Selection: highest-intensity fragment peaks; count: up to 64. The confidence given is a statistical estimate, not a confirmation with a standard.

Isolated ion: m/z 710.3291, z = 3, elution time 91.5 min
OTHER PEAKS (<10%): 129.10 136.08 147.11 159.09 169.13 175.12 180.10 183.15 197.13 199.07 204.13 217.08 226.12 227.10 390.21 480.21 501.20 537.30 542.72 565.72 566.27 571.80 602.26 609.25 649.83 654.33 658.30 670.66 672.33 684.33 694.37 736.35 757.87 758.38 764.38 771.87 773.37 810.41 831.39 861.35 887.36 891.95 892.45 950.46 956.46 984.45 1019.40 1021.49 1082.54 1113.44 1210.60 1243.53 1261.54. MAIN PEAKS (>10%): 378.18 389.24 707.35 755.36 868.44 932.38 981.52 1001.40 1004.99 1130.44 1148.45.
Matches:
1. SPSMAQDSGASELLPN[Ammonia-loss]GDLEK (0.70)
2. something else (0.30)
Assigned peaks: 755.36 (y7); 1148.45 (b12); 868.44 (y8); 1130.44 (b12-H2O); 378.18 (y7^2); 932.38 (b10); 1001.40 (b11-H2O); 981.52 (y9); 389.24 (y3); 1261.54 (b13); 480.21 (int. PN[Ammonia-loss]GDL); 654.33 (y13-H2O^2); 609.25 (int. PN[Ammonia-loss]GDLE); 199.07 (int. SE-H2O); 129.10 (y1-H2O); 602.26 (b6); 147.11 (y1); 658.30 (y6); 217.08 (int. SE); 1243.53 (b13-H2O); 1019.40 (b11); 861.35 (b9)

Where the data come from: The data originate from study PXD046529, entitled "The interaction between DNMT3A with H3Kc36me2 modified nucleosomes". Species sampled: Homo sapiens. Proteins were subjected to digestion with trypsin. Instrument: Orbitrap Fusion Lumos.